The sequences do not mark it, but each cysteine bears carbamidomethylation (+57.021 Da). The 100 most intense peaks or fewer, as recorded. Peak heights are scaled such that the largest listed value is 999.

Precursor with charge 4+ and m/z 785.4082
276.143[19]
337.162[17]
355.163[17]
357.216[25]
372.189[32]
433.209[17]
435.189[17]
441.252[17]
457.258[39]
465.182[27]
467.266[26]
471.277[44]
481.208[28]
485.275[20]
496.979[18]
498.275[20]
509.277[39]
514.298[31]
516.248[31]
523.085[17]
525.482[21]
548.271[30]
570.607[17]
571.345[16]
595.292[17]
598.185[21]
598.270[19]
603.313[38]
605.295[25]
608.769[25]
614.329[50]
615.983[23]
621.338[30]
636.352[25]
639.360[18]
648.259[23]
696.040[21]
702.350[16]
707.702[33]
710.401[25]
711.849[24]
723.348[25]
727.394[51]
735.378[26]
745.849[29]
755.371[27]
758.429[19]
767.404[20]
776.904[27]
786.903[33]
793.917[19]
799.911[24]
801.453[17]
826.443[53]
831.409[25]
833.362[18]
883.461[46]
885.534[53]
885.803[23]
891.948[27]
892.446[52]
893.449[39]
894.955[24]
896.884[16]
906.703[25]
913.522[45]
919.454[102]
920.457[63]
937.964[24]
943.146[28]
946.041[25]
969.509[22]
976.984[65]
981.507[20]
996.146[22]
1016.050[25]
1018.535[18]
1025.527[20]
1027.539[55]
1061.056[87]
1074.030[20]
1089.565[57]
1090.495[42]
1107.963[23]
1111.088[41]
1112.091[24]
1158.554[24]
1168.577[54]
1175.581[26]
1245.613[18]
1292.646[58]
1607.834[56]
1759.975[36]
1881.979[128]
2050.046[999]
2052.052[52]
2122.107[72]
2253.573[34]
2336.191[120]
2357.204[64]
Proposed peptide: SVGQITAFDVAPAVVMFLGEHKGFEPYTK 0.90
Modified residues: none; Precursor mass error: +4.5 ppm; Share of listed intensity explained: 46%; Bond coverage: 11 of 28; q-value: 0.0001; Organism: Flavobacterium johnsoniae; Neutral mass: 3137.604 Da
Assignments:
mz,ion
969.509,y8
1292.646,y11
776.904,y13++
891.948,y15++
1881.979,y16
976.984,y17++
2050.046,y18
1025.527,y18++
1061.056,y19++
707.702,y19+++
372.189,b4
485.275,b5
919.454,b9
1018.535,b10
1089.565,b11
355.163,b4-NH3
467.266,b5-H2O
639.360,b7-H2O
1168.577,b12-H2O
433.209,int. AFDV
435.189,int. TAFD
498.275,int. PAVVM
892.446,y15++ isotope
920.457,b9 isotope

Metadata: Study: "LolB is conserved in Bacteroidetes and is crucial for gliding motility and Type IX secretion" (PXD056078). The sample comes from Flavobacterium johnsoniae. The proteins had been digested by trypsin. Measured on timsTOF Pro.